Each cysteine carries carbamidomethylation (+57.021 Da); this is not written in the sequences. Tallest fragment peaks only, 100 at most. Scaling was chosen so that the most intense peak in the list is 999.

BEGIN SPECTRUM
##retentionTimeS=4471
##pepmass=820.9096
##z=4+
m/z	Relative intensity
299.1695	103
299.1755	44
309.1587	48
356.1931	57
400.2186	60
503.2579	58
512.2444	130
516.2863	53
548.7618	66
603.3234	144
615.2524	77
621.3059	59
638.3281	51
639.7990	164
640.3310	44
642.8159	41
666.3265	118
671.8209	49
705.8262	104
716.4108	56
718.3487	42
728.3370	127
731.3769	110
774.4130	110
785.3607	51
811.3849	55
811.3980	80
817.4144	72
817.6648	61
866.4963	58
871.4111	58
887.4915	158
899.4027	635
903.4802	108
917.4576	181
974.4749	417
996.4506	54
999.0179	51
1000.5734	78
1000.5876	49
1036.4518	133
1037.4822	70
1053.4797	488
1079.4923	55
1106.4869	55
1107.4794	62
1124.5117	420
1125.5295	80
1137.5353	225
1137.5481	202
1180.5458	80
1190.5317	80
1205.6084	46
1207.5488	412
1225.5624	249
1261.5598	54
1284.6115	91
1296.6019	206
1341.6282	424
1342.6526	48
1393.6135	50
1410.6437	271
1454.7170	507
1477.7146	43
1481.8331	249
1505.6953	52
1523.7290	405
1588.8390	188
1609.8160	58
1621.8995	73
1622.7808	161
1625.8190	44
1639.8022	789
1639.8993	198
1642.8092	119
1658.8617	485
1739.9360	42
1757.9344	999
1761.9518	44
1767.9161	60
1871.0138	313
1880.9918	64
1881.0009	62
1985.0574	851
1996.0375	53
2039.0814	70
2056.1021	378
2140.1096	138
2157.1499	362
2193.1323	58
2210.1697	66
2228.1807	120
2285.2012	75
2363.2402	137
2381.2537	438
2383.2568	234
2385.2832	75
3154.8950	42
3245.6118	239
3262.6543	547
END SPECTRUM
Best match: DYQHALGNPGATANIVANTEIQVGEDKIDVK
Probability correct: 90%
Alternatives: none found
PTMs: none
Molecular formula: C141H226N40O50
Monoisotopic mass: 3279.6371 Da
Precursor error: -8.5 ppm
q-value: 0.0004
Observed mass: 3279.609 Da
Marked peaks:
400.2186	TANI internal
512.2444	PGATAN internal
615.2524	b5
639.7990	b13-H2O(2+)
705.8262	b14(2+)
728.3370	b6
785.3607	b7
871.4111	a8
899.4027	b8
903.4802	y8
996.4506	b9
1036.4518	b10-NH3
1053.4797	b10
1107.4794	b11-NH3
1124.5117	b11
1207.5488	b12-H2O
1225.5624	b12
1296.6019	b13
1393.6135	b14-NH3
1410.6437	b14
1523.7290	b15
1658.8617	y15
1739.9360	y16-H2O
1757.9344	y16
1871.0138	y17
1985.0574	y18
2039.0814	y19-NH3
2056.1021	y19
2140.1096	y20-NH3
2157.1499	y20
2210.1697	y21-H2O
2228.1807	y21
2285.2012	y22
Probable co-eluting peptide: NAIGFYGWQSGLGNR (2+), giving b3 299.1695, b4 356.1931, y5 516.2863, y6 603.3234, b6 666.3265, y7 731.3769, y8 917.4576, b9 1037.4822, y10 1137.5481, y11 1284.6115, y12 1341.6282, y13 1454.7170

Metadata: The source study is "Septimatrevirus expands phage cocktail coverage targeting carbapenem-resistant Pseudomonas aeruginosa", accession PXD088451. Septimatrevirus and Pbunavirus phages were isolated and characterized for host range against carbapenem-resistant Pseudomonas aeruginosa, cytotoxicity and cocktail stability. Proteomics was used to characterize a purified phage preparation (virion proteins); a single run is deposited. Enzymatic digestion was performed using trypsin. MS instrument: timsTOF HT.